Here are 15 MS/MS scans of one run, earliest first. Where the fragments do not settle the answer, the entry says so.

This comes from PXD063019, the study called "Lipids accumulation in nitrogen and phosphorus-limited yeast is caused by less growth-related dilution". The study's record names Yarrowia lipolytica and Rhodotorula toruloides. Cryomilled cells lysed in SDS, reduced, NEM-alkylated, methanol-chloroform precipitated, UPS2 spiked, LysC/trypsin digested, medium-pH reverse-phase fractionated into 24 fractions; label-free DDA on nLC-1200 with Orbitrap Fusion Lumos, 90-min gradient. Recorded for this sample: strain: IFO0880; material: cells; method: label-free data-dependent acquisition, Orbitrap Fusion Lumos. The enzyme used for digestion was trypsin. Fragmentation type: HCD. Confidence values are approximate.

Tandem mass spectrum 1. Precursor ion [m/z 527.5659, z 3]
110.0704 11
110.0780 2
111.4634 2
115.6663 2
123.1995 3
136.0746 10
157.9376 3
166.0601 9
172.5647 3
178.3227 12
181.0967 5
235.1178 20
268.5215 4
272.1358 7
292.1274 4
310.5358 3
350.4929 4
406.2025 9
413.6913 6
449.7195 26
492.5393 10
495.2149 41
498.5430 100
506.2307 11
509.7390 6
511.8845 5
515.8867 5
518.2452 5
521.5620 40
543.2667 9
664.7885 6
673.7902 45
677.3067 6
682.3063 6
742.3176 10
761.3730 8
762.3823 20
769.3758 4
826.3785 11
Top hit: PHGYDGQGPEHSSGR
Confidence: probable
Error: -0.3 ppm | Termini: one end was not made by the enzyme
Assigned peaks: 406.2025: y4; 543.2667: y5; 272.1358: y5++; 826.3785: y8; 413.6913: y8++; 506.2307: y10++; 673.7902: y13++; 742.3176: y14++; 495.2149: y14+++; 235.1178: b2; 664.7885: y13-H2O++; 521.5620: precursor-H2O+++; 110.0704: Imm-H; 136.0746: Imm-Y

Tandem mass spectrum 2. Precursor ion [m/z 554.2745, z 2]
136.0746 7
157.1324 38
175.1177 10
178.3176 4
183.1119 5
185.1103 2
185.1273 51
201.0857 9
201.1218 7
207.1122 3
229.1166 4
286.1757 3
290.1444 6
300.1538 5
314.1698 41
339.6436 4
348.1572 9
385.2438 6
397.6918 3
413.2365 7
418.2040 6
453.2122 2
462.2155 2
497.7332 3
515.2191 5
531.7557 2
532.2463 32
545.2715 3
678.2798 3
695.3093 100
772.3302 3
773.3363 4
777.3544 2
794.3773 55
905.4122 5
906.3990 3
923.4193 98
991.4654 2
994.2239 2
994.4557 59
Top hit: IAEVYNQDR
Confidence: confident
Error: -1.1 ppm | Termini: one end was not made by the enzyme
Assigned peaks: 175.1177: y1; 290.1444: y2; 418.2040: y3; 532.2463: y4; 695.3093: y5; 348.1572: y5++; 794.3773: y6; 397.6918: y6++; 923.4193: y7; 462.2155: y7++; 994.4557: y8; 497.7332: y8++; 185.1273: b2; 314.1698: b3; 413.2365: b4; 515.2191: y4-NH3; 678.2798: y5-NH3; 339.6436: y5-NH3++; 777.3544: y6-NH3; 905.4122: y7-H2O; 906.3990: y7-NH3; 453.2122: y7-H2O++; 157.1324: a2; 286.1757: a3; 385.2438: a4; 545.2715: precursor-H2O++; 201.0857: int(AE); 201.1218: int(EV-CO); 229.1166: int(EV); 300.1538: int(AEV); 136.0746: Imm-Y

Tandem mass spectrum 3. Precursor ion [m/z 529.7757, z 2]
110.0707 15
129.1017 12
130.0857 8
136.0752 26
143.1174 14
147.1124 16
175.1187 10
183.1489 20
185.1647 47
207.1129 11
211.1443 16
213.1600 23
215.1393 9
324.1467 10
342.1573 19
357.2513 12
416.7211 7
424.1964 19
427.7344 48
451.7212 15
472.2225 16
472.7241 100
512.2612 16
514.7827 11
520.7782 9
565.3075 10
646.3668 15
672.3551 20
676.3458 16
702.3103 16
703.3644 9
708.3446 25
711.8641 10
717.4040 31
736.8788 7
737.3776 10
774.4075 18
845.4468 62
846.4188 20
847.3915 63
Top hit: GFHATGMPIK
Confidence: confident
Error: -1.0 ppm | Termini: one end was not made by the enzyme
Assigned peaks: 147.1124: y1; 357.2513: y3; 646.3668: y6; 717.4040: y7; 427.7344: y8++; 342.1573: b3; 702.3103: b7; 129.1017: y1-H2O; 130.0857: y1-NH3; 324.1467: b3-H2O; 520.7782: precursor-H2O++; 110.0707: Imm-H

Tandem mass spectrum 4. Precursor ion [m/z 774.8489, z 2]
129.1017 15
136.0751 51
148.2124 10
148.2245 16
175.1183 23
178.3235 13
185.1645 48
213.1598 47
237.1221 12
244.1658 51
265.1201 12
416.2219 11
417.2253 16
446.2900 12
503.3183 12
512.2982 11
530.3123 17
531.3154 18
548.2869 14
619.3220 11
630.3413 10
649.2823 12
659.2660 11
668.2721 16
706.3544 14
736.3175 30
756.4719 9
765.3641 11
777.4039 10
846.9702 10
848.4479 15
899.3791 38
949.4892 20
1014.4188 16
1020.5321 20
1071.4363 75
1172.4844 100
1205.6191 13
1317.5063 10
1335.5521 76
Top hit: VLYTGDYSTEEDR selected as M+1
Confidence: confident
Assigned peaks: 175.1183: y1; 649.2823: y5; 736.3175: y6; 899.3791: y7; 1014.4188: y8; 1071.4363: y9; 1172.4844: y10; 1335.5521: y11; 668.2721: y11++; 213.1598: b2; 1317.5063: y11-H2O; 659.2660: y11-H2O++; 185.1645: a2; 265.1201: int(YT); 136.0751: Imm-Y

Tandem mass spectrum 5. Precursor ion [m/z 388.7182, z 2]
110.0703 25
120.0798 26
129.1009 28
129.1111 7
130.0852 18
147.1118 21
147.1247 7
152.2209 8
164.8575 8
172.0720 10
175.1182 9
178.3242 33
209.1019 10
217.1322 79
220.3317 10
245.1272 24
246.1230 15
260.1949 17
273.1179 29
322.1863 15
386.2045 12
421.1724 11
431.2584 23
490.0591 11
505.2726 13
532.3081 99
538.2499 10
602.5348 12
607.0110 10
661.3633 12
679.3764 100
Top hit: PFTGNIK
Confidence: confident
Error: -1.3 ppm | Termini: one end was not made by the enzyme
Assigned peaks: 147.1118: y1; 260.1949: y2; 431.2584: y4; 532.3081: y5; 679.3764: y6; 245.1272: b2; 129.1009: y1-H2O; 130.0852: y1-NH3; 661.3633: y6-H2O; 217.1322: a2; 172.0720: int(GN); 273.1179: int(TGN); 386.2045: int(TGNI); 120.0798: Imm-F

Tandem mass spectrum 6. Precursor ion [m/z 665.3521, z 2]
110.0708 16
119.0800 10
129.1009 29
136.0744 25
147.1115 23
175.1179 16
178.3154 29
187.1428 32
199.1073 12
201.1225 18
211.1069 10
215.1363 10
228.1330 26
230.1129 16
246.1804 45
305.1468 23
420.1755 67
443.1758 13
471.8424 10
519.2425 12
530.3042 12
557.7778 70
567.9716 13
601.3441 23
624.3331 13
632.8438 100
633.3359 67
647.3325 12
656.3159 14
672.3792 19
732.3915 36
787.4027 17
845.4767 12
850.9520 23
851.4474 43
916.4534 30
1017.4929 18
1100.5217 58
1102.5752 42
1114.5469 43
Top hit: TLPTEDAAAAAAAR selected as M+1
Confidence: probable
Assigned peaks: 175.1179: y1; 530.3042: y6; 601.3441: y7; 672.3792: y8; 787.4027: y9; 916.4534: y10; 1017.4929: y11; 1114.5469: y12; 557.7778: y12++; 215.1363: b2; 187.1428: a2; 443.1758: int(PTED)

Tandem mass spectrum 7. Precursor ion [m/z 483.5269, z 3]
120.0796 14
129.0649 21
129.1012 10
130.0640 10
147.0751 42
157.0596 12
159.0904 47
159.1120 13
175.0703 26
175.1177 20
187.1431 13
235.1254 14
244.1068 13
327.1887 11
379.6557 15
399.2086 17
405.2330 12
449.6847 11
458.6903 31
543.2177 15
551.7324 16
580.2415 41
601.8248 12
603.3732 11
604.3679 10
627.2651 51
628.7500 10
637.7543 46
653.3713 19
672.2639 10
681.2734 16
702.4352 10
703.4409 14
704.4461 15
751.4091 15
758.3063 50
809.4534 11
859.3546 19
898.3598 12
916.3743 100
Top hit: SSDGWGTMC(+125.05)SHR
Confidence: confident
Error: -1.4 ppm | Termini: one end was not made by the enzyme
Assigned peaks: 175.1177: y1; 399.2086: y3; 627.2651: y4; 758.3063: y5; 379.6557: y5++; 859.3546: y6; 916.3743: y7; 458.6903: y7++; 551.7324: y8++; 580.2415: y9++; 637.7543: y10++; 681.2734: y11++; 175.0703: b2; 898.3598: y7-H2O; 449.6847: y7-H2O++; 543.2177: y8-NH3++; 628.7500: y10-H2O++; 672.2639: y11-H2O++; 157.0596: b2-H2O; 147.0751: a2; 244.1068: int(GW); 159.0904: Imm-W

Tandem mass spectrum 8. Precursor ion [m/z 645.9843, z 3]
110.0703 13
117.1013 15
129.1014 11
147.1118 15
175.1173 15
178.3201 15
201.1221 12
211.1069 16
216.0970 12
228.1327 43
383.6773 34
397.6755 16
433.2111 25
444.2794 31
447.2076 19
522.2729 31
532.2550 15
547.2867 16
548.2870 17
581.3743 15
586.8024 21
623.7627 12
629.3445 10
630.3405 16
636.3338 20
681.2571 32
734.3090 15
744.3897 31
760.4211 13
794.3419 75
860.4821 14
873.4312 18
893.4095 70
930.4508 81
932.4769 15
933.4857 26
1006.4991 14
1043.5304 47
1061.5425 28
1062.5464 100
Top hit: HSSSH(+15.99)EIVLGENGEPLSK
Confidence: possible
Next best: H(+15.99)SSSHEIVLGENGEPLSK, unlikely
Positional isomers that this scan does not fully resolve.
Assigned peaks for the leading candidate: 147.1118: y1; 444.2794: y4; 630.3405: y6; 744.3897: y7; 873.4312: y8; 930.4508: y9; 1043.5304: y10; 522.2729: y10++; 681.2571: b6; 794.3419: b7; 397.6755: b7++; 893.4095: b8; 447.2076: b8++; 1006.4991: b9; 532.2550: b10++; 129.1014: y1-H2O; 201.1221: int(LS); 110.0703: Imm-H

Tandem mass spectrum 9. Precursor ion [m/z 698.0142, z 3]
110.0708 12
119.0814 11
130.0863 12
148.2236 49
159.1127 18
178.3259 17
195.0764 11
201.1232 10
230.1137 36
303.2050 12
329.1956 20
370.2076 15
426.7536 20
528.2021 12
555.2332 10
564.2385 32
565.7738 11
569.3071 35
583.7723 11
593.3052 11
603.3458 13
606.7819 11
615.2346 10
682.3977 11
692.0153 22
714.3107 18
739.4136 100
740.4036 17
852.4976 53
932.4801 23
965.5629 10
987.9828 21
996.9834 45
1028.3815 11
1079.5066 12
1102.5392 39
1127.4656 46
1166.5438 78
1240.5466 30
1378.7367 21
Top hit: VSSSDHTPNSDLLGLHEGVK
Confidence: probable
Error: -1.2 ppm | Termini: one end was not made by the enzyme
Assigned peaks: 303.2050: y3; 569.3071: y5; 682.3977: y6; 739.4136: y7; 370.2076: y7++; 852.4976: y8; 426.7536: y8++; 1378.7367: y13; 740.4036: y14++; 996.9834: y19++; 714.3107: b7; 1127.4656: b11; 564.2385: b11++; 1240.5466: b12; 130.0863: y1-NH3; 987.9828: y19-H2O++; 555.2332: b11-H2O++; 159.1127: a2; 692.0153: precursor-H2O+++; 110.0708: Imm-H

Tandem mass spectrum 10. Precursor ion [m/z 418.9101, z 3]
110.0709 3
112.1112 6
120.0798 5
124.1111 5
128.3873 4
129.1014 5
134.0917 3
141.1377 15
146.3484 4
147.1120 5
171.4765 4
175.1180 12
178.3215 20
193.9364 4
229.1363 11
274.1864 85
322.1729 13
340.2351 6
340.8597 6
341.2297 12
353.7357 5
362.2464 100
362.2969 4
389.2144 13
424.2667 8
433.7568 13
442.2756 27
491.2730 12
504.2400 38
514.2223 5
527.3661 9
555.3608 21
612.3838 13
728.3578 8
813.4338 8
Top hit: RLATLT(-18.01)LDDVR
Confidence: probable
Error: -0.6 ppm
Assigned peaks: 175.1180: y1; 274.1864: y2; 389.2144: y3; 504.2400: y4; 813.4338: y7; 341.2297: b3; 442.2756: b4; 555.3608: b5; 433.7568: b8++; 491.2730: b9++; 424.2667: b4-H2O; 527.3661: a5

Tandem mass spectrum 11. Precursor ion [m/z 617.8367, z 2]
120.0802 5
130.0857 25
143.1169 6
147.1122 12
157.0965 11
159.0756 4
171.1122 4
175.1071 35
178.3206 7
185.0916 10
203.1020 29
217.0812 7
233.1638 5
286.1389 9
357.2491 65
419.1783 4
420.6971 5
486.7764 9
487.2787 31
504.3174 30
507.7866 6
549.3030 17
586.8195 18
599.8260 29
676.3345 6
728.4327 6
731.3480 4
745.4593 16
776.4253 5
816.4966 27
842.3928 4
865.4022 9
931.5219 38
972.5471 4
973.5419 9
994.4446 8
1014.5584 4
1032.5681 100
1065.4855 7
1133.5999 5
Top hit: TTTDAQLFPIK
Confidence: confident
Error: -1.3 ppm | Termini: one end was not made by the enzyme
Assigned peaks: 147.1122: y1; 357.2491: y3; 504.3174: y4; 745.4593: y6; 816.4966: y7; 931.5219: y8; 1032.5681: y9; 203.1020: b2; 419.1783: b4; 731.3480: b7; 130.0857: y1-NH3; 728.4327: y6-NH3; 1014.5584: y9-H2O; 507.7866: y9-H2O++; 185.0916: b2-H2O; 286.1389: b3-H2O; 175.1071: a2; 217.0812: int(TD); 120.0802: Imm-F

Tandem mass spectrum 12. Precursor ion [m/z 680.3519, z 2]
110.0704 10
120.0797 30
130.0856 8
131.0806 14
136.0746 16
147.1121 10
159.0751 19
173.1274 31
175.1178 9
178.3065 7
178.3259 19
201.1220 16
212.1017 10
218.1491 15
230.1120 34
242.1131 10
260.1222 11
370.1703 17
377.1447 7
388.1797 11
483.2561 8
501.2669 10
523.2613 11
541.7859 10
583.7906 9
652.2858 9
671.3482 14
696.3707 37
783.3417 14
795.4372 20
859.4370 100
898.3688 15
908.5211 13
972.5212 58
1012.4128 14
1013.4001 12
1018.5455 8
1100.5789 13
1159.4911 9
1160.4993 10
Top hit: SATQLYAM(+15.99)FLAK
Confidence: confident
Error: -0.9 ppm | Termini: one end was not made by the enzyme
Assigned peaks: 147.1121: y1; 218.1491: y2; 696.3707: y6; 859.4370: y7; 972.5212: y8; 1100.5789: y9; 159.0751: b2; 260.1222: b3; 388.1797: b4; 501.2669: b5; 130.0856: y1-NH3; 201.1220: y2-NH3; 795.4372: y7-CH4SO; 908.5211: y8-CH4SO; 242.1131: b3-H2O; 370.1703: b4-H2O; 483.2561: b5-H2O; 131.0806: a2; 671.3482: precursor-H2O++; 212.1017: int(TQ-H2O); 230.1120: int(TQ); 120.0797: Imm-F; 136.0746: Imm-Y

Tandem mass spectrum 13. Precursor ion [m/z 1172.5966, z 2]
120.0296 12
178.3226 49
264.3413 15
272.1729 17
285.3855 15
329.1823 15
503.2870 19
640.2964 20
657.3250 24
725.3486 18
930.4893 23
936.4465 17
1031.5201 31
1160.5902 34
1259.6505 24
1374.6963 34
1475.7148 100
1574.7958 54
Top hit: TLNEQALVTDVETGEQIQEVK
Confidence: confident
Error: -0.8 ppm | Species: Rhodotorula toruloides | Termini: one end was not made by the enzyme
Assigned peaks: 503.2870: y4; 930.4893: y8; 1031.5201: y9; 1160.5902: y10; 1259.6505: y11; 1374.6963: y12; 1475.7148: y13; 1574.7958: y14; 329.1823: b3; 657.3250: b6; 640.2964: b6-NH3

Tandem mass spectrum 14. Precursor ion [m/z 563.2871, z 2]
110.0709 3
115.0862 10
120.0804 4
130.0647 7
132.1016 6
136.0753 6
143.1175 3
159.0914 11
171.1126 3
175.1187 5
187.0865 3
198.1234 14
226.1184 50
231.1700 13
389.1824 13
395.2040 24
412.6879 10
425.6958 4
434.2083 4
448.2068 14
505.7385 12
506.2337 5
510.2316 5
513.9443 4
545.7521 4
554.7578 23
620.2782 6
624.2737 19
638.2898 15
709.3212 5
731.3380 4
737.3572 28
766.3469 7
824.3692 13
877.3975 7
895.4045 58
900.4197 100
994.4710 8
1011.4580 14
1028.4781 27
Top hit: GHEQSVWAVL
Confidence: likely
Assigned peaks: 132.1016: y1; 231.1700: y2; 638.2898: b6; 824.3692: b7; 412.6879: b7++; 895.4045: b8; 448.2068: b8++; 994.4710: b9; 620.2782: b6-H2O; 877.3975: b8-H2O; 110.0709: Imm-H; 159.0914: Imm-W

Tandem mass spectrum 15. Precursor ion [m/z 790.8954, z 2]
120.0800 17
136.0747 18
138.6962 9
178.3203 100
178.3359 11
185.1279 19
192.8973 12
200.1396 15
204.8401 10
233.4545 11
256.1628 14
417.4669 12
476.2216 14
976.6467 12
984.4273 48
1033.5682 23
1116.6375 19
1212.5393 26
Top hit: ALALDLPEDYFADK
Confidence: probable
Error: -0.5 ppm | Termini: one end was not made by the enzyme
Assigned peaks: 984.4273: y8; 1212.5393: y10; 185.1279: b2; 256.1628: b3; 120.0800: Imm-F; 136.0747: Imm-Y